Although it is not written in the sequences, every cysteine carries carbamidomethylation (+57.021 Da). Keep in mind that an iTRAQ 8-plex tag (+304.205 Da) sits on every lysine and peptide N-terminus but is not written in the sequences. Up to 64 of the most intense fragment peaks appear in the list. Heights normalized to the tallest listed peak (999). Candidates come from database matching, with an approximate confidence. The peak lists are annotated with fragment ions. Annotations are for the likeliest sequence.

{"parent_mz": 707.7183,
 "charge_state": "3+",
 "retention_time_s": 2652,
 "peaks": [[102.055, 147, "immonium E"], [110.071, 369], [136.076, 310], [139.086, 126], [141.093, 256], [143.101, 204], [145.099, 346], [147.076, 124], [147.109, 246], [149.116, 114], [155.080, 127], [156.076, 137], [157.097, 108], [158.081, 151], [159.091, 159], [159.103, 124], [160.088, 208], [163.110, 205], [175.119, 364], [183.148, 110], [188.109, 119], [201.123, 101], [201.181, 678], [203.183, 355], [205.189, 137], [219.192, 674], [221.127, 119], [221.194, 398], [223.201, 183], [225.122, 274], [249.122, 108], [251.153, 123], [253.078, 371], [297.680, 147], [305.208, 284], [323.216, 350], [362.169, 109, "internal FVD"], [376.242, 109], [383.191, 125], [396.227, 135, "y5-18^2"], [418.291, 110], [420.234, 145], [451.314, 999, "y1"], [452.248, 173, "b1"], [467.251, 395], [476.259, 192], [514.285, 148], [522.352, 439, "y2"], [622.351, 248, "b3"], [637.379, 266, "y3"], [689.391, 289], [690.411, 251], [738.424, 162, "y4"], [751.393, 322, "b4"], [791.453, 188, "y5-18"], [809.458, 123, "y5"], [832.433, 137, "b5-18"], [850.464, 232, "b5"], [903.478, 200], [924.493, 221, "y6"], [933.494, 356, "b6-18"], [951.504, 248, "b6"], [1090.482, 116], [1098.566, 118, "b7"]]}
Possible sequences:
1) M[Oxidation]GIEVTFVDATDAK - 0.99
Molecular formula: C79[13C]14H153N21[15N]2O30S; Theoretical neutral mass: 2120.1285 Da; Precursor error: +2.2 ppm; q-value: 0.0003; Observed mass: 2120.133 Da; Stretches of unproven order: G2-I3

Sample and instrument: Organism: Penaeus vannamei. Recorded for this sample: material: hepatopancreas; treatment: white spot syndrome virus infection; time: 12 h post infection. Protein cleavage by trypsin. Acquisition was done on Q Exactive HF.